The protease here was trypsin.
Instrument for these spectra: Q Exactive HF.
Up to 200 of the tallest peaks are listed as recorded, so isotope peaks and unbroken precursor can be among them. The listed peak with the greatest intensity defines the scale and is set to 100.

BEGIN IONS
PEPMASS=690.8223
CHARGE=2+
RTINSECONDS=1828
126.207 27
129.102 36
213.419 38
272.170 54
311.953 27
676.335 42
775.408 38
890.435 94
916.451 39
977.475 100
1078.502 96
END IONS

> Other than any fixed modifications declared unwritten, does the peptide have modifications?
Nope.

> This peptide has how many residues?
13 residues in total.

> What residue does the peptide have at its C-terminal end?
R, arginine.

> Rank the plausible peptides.
GSGTTSDVEQFPR
Conf.: 0.99

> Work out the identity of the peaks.
272.17 y2 | 676.34 y5 | 775.41 y6 | 890.44 y7 | 977.48 y8 | 1078.50 y9

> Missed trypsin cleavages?
No, none.

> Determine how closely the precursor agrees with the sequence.
Using the theoretical m/z of 690.8231, one obtains an error of -1.2 ppm.